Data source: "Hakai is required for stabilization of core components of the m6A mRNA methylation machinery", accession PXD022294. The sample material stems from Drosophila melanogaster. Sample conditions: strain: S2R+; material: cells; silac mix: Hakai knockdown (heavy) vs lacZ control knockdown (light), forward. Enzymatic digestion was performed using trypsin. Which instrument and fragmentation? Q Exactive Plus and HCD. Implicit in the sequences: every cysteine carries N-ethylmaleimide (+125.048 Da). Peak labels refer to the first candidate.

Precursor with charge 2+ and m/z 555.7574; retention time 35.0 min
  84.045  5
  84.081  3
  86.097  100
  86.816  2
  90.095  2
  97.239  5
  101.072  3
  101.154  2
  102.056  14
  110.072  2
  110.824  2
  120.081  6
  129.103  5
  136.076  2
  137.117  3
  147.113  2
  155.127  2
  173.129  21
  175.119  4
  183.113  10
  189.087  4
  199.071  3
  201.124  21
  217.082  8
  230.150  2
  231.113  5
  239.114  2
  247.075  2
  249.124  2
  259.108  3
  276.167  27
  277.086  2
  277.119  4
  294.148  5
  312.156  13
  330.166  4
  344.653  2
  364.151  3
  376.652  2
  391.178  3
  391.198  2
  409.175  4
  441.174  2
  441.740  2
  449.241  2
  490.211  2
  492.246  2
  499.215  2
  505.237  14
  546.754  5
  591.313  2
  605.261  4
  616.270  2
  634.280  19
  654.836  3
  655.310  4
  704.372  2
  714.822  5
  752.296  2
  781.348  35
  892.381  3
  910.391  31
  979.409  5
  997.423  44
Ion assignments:
- y1, 175.119
- y2, 276.167
- y3, 391.198
- y4, 505.237
- y5, 634.280
- y6, 781.348
- y6^2, 391.178
- y7, 910.391
- y8, 997.423
- y8^2, 499.215
- b2, 201.124
- b3, 330.166
- y5-H2O, 616.270
- y7-H2O, 892.381
- y8-H2O, 979.409
- y8-H2O^2, 490.211
- b2-H2O, 183.113
- b3-H2O, 312.156
- a2, 173.129
- prec-H2O^2, 546.754
- int(SE-CO), 189.087
- int(SE-H2O), 199.071
- int(SE), 217.082
- int(EF-CO), 249.124
- int(EF-H2O), 259.108
- int(EF), 277.119
- int(SEF), 364.151
- imm E-H2O, 84.045
- imm L/I, 86.097
- imm E, 102.056
- imm F, 120.081
Shortlist: {"ISEFENDTR": "99%"}
PTMs: none; Formula: C46H71N13O19; Precursor error: +1.2 ppm; Backbone bonds with an ion: 8 of 8; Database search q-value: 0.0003; Protein: GH07286p (Dmel\CG13850, Q9VD14); Species: Drosophila melanogaster; Measured neutral mass: 1109.500 Da